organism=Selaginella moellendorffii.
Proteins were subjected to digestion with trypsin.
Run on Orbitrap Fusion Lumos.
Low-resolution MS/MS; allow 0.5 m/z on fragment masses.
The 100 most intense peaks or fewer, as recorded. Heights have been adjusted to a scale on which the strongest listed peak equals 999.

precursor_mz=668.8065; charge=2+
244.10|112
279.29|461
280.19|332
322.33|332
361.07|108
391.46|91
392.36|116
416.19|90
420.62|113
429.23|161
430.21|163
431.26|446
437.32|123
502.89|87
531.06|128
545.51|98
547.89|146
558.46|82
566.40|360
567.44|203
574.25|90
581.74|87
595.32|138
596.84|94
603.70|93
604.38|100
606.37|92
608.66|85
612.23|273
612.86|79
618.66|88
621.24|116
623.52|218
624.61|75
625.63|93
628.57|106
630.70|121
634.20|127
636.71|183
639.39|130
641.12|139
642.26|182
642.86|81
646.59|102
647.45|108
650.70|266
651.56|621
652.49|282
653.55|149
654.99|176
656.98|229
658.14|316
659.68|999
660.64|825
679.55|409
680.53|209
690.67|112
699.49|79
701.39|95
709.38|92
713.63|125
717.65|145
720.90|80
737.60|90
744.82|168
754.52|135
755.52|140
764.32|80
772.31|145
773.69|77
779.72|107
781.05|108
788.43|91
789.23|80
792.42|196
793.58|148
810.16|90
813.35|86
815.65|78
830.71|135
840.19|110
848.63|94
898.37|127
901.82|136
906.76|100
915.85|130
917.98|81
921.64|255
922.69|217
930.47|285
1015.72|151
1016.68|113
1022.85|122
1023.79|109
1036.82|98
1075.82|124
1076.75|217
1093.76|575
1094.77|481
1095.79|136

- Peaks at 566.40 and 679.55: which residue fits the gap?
  Spacing 113.15 -> leucine or isoleucine (L/I), residue mass 113.08.

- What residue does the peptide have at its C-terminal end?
  Arginine, i.e. R.

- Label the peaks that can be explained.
  * 322.33 = y2
* 437.32 = y3
* 566.40 = y4
* 679.55 = y5
* 792.42 = y6
* 921.64 = y7
* 1036.82 = y8
* 1093.76 = y9
* 244.10 = b2
* 416.19 = b4
* 659.68 = precursor-H2O^2
* 680.53 = y5 isotope
* 1094.77 = y9 isotope

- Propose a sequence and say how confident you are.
    NEGDELLEDFR: near certain, 99%

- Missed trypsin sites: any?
  It has none.

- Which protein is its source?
  AAA+ ATPase domain-containing protein (SELMODRAFT_430300, D8T8Z1), residues 140 to 150 (not unique: other genes encoding it, 1).